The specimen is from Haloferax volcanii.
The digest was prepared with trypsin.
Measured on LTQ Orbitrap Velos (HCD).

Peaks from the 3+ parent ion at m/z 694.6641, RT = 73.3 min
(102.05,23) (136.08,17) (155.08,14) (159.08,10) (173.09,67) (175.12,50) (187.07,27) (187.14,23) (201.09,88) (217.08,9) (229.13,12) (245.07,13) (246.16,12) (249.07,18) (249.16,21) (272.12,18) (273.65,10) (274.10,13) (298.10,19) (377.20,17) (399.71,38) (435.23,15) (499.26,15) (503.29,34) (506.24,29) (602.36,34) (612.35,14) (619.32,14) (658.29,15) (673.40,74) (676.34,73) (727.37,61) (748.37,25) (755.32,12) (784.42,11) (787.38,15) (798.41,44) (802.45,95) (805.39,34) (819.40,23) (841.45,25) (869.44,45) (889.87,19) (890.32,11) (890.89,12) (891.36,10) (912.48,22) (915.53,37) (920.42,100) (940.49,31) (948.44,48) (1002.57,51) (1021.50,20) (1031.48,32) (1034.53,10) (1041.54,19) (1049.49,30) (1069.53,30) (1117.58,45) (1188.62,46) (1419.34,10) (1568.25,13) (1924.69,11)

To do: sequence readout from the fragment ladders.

The 3+ precursor at m/z 694.6641 corresponds to a neutral mass of 2080.970 Da.

y series, read from the C-terminus, beginning at water plus a proton (19.018):
y1 175.12: +156.10 = R
y2 246.16: +71.04 = A
y3 377.20: +131.04 = M
y4 506.24: +129.04 = E
y5 619.32: +113.08 = L/I
y6 676.34: +57.02 = G
y7 805.39: +129.05 = E
y8 920.42: +115.03 = D
Mass difference, last y ion to MH+: 1161.56 = a gap of unknown composition

b ions, from the N-terminus, starting at a proton (1.007):
b? 748.37: +747.36 = a gap of unknown composition
b? 819.40: +71.03 = A
b? 948.44: +129.04 = E
b? 1049.49: +101.05 = T

Across the two ladders, b 1049.49 to the complement of y 920.42: 113.08 = L/I

Result: [747.36 Da]AETLDEGLEMAR, incomplete where a mass is shown. Read L as L or I.

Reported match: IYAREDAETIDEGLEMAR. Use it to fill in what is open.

747.36 Da is IYARED, whose residues add up to 747.355.
Calculated mass 2080.974 Da; observed 2080.970 Da.

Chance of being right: 0.99
Fragment matches: 920.42 is y8+; 676.34 is y6+; 175.12 is y1+; 948.44 is b8+; 805.39 is y7+; 1031.48 is b9-H2O+; 1049.49 is b9+; 506.24 is y4+; 748.37 is b6+; 819.40 is b7+; 102.05 is immonium E; 249.16 is a2+; 1021.50 is a9+; 136.08 is immonium Y; 377.20 is y3+; 787.38 is y7-H2O+; 619.32 is y5+; 229.13 is y2-NH3+; 246.16 is y2+